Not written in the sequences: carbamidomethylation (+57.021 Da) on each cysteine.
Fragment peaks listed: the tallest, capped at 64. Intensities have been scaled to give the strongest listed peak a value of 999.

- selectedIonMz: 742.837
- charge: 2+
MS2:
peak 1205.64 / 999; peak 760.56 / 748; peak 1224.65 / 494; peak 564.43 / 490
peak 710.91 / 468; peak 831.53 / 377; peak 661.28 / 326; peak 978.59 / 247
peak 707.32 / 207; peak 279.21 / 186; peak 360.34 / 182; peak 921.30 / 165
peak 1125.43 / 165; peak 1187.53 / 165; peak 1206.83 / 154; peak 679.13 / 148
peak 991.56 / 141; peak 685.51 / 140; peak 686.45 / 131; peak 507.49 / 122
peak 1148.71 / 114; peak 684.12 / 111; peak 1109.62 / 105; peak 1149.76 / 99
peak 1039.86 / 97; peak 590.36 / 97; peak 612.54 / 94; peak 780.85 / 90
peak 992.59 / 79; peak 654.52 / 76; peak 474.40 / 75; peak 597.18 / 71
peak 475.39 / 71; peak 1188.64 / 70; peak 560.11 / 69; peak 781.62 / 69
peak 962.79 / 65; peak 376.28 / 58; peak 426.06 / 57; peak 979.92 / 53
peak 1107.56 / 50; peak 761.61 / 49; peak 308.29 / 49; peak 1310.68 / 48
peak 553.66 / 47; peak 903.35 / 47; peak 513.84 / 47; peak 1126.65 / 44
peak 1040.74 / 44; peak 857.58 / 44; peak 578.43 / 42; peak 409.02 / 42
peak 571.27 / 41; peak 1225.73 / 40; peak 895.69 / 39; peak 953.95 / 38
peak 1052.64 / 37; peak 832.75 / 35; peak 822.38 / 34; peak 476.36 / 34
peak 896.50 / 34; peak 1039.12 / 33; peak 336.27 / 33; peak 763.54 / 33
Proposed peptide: IM[+15.9949]DMM[+15.9949]APVGFGQR
Match confidence: moderate, 70%
Lower-ranked matches: IM[+15.9949]DM[+15.9949]MAPVGFGQR [very weak, 30%]
The fragments leave the site open.
Taxon: Bacillus subtilis; Measured neutral mass: 1483.659 Da
Annotated peaks, assuming the first: 360.34 = y3, 376.28 = b3, 507.49 = y4 or b4, 564.43 = y5, 707.32 = b6-H2O, 760.56 = y7, 761.61 = y7 isotope, 822.38 = b7, 831.53 = y8, 978.59 = y9, 1107.56 = b10-H2O, 1109.62 = y10, 1224.65 = y11, 1225.73 = y11 isotope, 1310.68 = b12

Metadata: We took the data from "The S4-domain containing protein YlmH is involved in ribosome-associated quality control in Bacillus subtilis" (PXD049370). The sample comes from Bacillus subtilis subsp. subtilis str. 168. The study looks for new ribosome rescue factors in Bacillus subtilis and identifies YlmH as a ribosome-associated quality control factor. Proteomics of anti-FLAG pull-downs (YlmH-FLAG, other tagged proteins and an untagged control) confirmed that YlmH co-purifies with 50S ribosomal subunit proteins. The sample: strain: 168; material: cells; medium: LB; extract: anti-FLAG affinity pull-down, in-gel tryptic digest. Digestion: trypsin. Run on Q Exactive Plus. Fragment tolerance: 0.5 m/z.